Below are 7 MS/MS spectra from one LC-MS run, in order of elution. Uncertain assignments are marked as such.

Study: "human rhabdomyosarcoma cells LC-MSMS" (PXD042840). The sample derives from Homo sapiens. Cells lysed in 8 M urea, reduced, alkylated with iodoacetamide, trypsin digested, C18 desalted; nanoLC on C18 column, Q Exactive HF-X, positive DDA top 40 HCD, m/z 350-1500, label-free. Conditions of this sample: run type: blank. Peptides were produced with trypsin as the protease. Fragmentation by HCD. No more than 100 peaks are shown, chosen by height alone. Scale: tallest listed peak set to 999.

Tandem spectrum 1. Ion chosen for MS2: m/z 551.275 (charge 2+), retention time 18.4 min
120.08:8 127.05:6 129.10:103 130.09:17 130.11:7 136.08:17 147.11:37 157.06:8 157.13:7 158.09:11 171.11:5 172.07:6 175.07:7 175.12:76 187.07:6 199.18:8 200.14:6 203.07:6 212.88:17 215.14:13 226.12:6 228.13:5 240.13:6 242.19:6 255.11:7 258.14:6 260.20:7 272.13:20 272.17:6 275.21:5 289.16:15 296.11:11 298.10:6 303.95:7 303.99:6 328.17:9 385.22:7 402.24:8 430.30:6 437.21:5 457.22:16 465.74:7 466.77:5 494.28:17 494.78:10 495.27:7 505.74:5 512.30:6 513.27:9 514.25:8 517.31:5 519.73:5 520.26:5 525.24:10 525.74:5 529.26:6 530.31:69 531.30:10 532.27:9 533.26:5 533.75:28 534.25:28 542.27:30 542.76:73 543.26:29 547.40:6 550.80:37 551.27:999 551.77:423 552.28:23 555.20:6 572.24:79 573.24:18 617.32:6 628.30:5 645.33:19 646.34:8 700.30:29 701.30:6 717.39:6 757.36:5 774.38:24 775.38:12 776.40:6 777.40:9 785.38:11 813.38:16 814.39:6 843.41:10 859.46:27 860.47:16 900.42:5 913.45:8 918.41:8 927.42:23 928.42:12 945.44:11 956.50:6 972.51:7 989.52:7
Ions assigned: y1 +R (175.12) | y2 +N (289.16) | y3 +I (402.24) | y4 +Q (530.31) | y5 +D (645.33) | y6 +E (774.38) | y7++ +R (465.74) | b2 +GN (172.07) | b3 +R (328.17) | b4 +E (457.22) | b5 +D (572.24) | b6 +Q (700.30) | b7 +I (813.38) | b8 +N (927.42) | y1-NH3 (158.09) | y2-NH3 (272.13) | y3-NH3 (385.22) | y4-NH3 (513.27) | y5-NH3 (628.30) | y7-NH3 (913.45) | y8-NH3++ (514.25) | a7 (785.38) | p-H2O++ (542.27) | p-NH3++ (542.76) | p++ (551.27) | int(IN-CO) (200.14) | int(IN) (228.13) | p-NH3++ isotope (543.26) | p++ isotope (551.77) | b5 isotope (573.24) | b6 isotope (701.30) | y6 isotope (775.38) | b8 isotope (928.42)
Plausible peptides:
1. GNREDQINR 0.99

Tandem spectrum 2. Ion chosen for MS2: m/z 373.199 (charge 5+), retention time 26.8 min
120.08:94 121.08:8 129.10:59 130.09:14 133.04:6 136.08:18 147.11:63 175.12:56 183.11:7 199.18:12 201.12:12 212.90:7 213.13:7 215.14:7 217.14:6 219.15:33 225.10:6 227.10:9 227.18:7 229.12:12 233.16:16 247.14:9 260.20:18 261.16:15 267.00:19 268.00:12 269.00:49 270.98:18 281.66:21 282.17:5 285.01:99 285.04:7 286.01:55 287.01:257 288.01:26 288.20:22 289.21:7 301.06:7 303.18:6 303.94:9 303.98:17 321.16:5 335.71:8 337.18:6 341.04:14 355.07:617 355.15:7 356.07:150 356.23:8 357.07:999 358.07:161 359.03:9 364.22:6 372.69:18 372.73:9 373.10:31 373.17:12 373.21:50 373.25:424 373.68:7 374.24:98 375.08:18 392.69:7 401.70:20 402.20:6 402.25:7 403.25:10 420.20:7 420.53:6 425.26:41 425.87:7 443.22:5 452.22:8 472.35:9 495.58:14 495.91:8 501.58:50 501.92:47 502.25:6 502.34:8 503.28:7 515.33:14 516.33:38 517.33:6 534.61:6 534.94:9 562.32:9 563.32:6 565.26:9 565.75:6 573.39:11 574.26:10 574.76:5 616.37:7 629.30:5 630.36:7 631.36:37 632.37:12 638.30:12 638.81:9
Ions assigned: y1 +R (175.12) | y2 +L (288.20) | y3 +H (425.26) | y3++ (213.13) | y4 +H (562.32) | y4++ (281.66) | y5++ +E[Dehydrated] (337.18) | y6++ +E (401.70) | y7++ +T (452.22) | y9++ +ED (574.26) | y10++ +K (638.30) | y10+++ (425.87) | y13+++ +GGI (501.58) | y14+++ +V (534.61) | b2 +IF (261.16) | y6-H2O++ (392.69) | y7-H2O++ (443.22) | y9-H2O++ (565.26) | y9-NH3++ (565.75) | y10-H2O++ (629.30) | a2 (233.16) | imm(F) (120.08) | imm(F) isotope (121.08) | y4++ isotope (282.17) | y2 isotope (289.21) | y13+++ isotope (501.92) | y13+++ 2nd isotope (502.25) | y14+++ isotope (534.94) | y4 isotope (563.32) | y9++ isotope (574.76) | y10++ isotope (638.81)
Plausible peptides:
1. IFVGGIKEDTEE[Dehydrated]HHLR 0.10
2. LFVGGIKEDTEE[Dehydrated]HHLR 0.10
3. IFVGGIKEDTE[Dehydrated]EHHLR 0.10

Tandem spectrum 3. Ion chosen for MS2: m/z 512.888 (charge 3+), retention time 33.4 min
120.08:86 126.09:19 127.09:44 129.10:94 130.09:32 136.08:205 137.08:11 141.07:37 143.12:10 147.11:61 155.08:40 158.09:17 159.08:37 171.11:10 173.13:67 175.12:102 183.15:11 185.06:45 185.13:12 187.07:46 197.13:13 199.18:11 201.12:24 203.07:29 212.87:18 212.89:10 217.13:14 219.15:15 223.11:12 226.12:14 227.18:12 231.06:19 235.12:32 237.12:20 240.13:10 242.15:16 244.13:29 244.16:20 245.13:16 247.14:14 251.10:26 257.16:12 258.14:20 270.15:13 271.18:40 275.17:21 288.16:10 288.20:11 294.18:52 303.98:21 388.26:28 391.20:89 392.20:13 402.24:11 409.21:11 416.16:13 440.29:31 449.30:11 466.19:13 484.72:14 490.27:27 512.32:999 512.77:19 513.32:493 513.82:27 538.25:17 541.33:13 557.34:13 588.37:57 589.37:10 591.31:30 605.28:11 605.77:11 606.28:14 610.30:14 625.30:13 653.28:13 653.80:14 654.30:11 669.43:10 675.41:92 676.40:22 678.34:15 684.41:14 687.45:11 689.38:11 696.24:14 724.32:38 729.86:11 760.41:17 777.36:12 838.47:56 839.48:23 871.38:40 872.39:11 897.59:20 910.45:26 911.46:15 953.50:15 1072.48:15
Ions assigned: y1 +K (147.11) | y2 +D[Dehydrated] (244.13) | y3 +F (391.20) | y4 +V (490.27) | y5 +T (591.31) | y6 +S (678.34) | y9 +AC[Carbamidomethyl]Y (1072.48) | y10++ +H (605.28) | y11++ +P (653.80) | b2 +DD (231.06) | b6 (696.24) | y1-H2O (129.10) | y1-NH3 (130.09) | y2-H2O (226.12) | y4-NH3++ (237.12) | a2 (203.07) | int(STV-H2O) (270.15) | int(STV) (288.16) | int(PHAC[Carbamidomethyl]) (466.19) | imm(F) (120.08) | imm(Y) (136.08) | imm(Y) isotope (137.08) | y3 isotope (392.20) | y10++ isotope (605.77)
Plausible peptides:
1. DDPHAC[Carbamidomethyl]YSTVFD[Dehydrated]K 0.90

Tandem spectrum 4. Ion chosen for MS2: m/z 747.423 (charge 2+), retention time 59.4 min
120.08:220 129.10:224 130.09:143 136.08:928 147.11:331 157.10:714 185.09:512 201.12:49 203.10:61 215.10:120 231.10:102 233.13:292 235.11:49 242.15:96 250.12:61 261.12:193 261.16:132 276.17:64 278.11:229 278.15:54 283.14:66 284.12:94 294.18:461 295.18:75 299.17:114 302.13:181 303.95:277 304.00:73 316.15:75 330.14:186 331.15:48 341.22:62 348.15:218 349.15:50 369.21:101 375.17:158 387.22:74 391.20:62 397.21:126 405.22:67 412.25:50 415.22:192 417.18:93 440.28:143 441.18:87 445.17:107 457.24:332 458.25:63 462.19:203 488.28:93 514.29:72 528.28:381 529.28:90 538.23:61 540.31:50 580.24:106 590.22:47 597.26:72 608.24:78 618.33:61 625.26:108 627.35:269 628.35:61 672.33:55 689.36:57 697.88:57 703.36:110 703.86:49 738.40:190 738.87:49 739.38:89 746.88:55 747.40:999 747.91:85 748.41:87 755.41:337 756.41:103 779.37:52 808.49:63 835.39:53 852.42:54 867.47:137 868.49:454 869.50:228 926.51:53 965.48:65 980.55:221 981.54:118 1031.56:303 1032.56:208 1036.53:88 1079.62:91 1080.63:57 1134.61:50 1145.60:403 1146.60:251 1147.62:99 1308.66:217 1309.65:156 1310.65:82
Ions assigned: y1 +K (147.11) | y2 +N (261.16) | y4 +QV (488.28) | y7 +EHI (867.47) | y8 +I (980.55) | y9 +V (1079.62) | y9++ (540.31) | y12++ +DSL (697.88) | b2 +VD (215.10) | b3 +S (302.13) | b4 +L (415.22) | b5 +V (514.29) | b10 (1134.61) | y1-H2O (129.10) | y1-NH3 (130.09) | b3-H2O (284.12) | b4-H2O (397.21) | b7-H2O (738.40) | a4 (387.22) | y9 isotope (1080.63)
Plausible peptides:
1. VDSLVIEHIQVNK 0.99

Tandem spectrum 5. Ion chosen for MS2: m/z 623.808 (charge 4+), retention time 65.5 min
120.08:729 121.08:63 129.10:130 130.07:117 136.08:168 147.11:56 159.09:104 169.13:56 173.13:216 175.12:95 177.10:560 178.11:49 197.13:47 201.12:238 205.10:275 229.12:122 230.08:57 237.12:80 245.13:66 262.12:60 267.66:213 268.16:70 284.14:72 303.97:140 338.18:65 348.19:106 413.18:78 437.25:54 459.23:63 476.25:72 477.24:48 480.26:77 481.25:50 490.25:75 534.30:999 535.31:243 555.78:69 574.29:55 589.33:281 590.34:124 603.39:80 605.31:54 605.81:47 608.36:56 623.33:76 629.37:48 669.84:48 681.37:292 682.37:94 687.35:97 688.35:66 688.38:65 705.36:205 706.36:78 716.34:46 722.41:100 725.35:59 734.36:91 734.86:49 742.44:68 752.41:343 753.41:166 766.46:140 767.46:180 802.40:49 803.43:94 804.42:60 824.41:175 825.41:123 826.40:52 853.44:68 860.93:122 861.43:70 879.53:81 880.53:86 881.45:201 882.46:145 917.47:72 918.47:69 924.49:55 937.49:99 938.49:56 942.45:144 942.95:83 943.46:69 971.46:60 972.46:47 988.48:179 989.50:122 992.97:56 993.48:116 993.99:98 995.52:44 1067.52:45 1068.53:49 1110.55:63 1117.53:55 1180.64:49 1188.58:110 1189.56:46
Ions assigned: y1 +K (147.11) | y5 (608.36) | y6 +N (722.41) | y7 +M (853.44) | y8 +A (924.49) | y9 +A (995.52) | y10 +D (1110.55) | y10++ (555.78) | y11++ +V (605.31) | y12++ +E (669.84) | y13++ +E (734.36) | y16++ +AT[Dehydrated]V (860.93) | y16+++ (574.29) | y17++ +Y (942.45) | y18++ +T (992.97) | b2 +GF (205.10) | b3 +G (262.12) | y1-H2O (129.10) | y13-H2O++ (725.35) | b5-H2O (490.25) | a2 (177.10) | int(FVT) (348.19) | imm(F) (120.08) | imm(Y) (136.08) | imm(F) isotope (121.08) | a2 isotope (178.11) | y11++ isotope (605.81) | y13++ isotope (734.86) | y16++ isotope (861.43) | y17++ isotope (942.95) | y17++ 2nd isotope (943.46)
Plausible peptides:
1. GFGFVTYAT[Dehydrated]VEEVDAAMNARPHK 0.40
2. GFGFVTYATVE[Dehydrated]EVDAAMNARPHK 0.35
3. GFGFVTYATVEE[Dehydrated]VDAAMNARPHK 0.10
The fragments leave the site open.

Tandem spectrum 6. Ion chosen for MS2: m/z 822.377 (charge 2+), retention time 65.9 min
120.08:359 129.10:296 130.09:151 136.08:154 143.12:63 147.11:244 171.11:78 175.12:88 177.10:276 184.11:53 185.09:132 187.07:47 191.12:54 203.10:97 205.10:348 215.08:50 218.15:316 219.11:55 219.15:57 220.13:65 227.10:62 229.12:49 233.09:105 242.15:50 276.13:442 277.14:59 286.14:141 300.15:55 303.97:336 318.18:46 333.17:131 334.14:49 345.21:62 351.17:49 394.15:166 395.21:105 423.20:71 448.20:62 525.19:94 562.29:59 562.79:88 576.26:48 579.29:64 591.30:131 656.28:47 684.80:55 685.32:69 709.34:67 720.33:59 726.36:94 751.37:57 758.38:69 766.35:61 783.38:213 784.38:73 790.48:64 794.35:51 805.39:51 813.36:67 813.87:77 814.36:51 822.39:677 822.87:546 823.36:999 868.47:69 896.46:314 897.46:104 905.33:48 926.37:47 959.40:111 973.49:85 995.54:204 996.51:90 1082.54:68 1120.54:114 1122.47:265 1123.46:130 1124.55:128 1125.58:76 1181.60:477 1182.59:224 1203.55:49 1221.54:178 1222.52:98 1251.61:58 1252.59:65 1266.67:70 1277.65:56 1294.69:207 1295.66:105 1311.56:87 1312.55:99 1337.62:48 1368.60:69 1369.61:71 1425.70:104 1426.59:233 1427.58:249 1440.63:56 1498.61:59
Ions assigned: y1 +K (147.11) | y2 +A (218.15) | y3 +D (333.17) | y4 +D (448.20) | y8 (959.40) | y9 +Y (1122.47) | y10 +V (1221.54) | y11 +F (1368.60) | y11++ (684.80) | y12++ +A (720.33) | b2 +GF (205.10) | b3 +A (276.13) | b4 +F (423.20) | b11 (1311.56) | b12 +D (1426.59) | y1-H2O (129.10) | y1-NH3 (130.09) | a2 (177.10) | a4 (395.21) | p-H2O++ (813.36) | p-NH3++ (813.87) | int(AFV) (318.18) | imm(F) (120.08) | imm(Y) (136.08) | b3 isotope (277.14) | b11 isotope (1312.55) | y11 isotope (1369.61) | b12 isotope (1427.58)
Plausible peptides:
1. GFAFVYFENVDDAK and a sodium ion in place of a proton (+21.982 Da), position not fixed by the fragments 0.90

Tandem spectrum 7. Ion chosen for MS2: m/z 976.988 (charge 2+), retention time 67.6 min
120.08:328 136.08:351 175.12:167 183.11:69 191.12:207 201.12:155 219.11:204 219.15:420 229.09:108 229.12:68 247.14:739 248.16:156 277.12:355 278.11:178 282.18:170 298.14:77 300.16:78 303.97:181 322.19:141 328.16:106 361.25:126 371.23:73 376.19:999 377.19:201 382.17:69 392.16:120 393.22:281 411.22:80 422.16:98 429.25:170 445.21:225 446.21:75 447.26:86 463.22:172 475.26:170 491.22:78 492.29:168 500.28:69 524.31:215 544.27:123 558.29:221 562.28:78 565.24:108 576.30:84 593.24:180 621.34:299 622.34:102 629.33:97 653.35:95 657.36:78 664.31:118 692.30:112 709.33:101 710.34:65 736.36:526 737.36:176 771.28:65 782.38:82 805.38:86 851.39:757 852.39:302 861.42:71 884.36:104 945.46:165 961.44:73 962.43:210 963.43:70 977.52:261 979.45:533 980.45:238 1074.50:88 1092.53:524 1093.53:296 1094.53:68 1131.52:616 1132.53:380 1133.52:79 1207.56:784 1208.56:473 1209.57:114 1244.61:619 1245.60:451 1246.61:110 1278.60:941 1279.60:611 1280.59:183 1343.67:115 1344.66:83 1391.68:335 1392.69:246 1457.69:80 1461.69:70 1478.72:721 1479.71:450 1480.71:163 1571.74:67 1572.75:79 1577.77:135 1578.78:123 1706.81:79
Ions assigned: y1 +R (175.12) | y2 +F (322.19) | y3 +A (393.22) | y4 +V (492.29) | y5 +E (621.34) | y6 +D (736.36) | y7 +N[Deamidated] (851.39) | y8 +Q (979.45) | y9 +L (1092.53) | y10 +D (1207.56) | y11 +A (1278.60) | y12 +L (1391.68) | y13 +S (1478.72) | y14 +V (1577.77) | y15 +E (1706.81) | b2 +VF (247.14) | b3 +E (376.19) | b4 +V (475.26) | b5 +S (562.28) | b8 +LAD (861.42) | b13 (1461.69) | y8-H2O (961.44) | y8-NH3 (962.43) | b5-H2O (544.27) | b6-H2O (657.36) | a2 (219.15) | a4 (447.26) | int(SL-H2O) (183.11) | int(AF-CO) (191.12) | int(SL) (201.12) | int(AF) (219.11) | int(EV) (229.12) | int(FE) (277.12) | int(LAD) (300.16) | int(VSLA) (371.23) | int(FEVS) (463.22) | imm(F) (120.08) | b3 isotope (377.19) | y5 isotope (622.34) | y6 isotope (737.36) | y7 isotope (852.39) | y8-NH3 isotope (963.43) | y8 isotope (980.45) | y9 isotope (1093.53) | y9 2nd isotope (1094.53) | y10 isotope (1208.56) | y10 2nd isotope (1209.57) | y11 isotope (1279.60) | y11 2nd isotope (1280.59) | y12 isotope (1392.69) | y13 isotope (1479.71) | y13 2nd isotope (1480.71) | y14 isotope (1578.78)
Plausible peptides:
1. VFEVSLADLQN[Deamidated]DEVAFR 0.99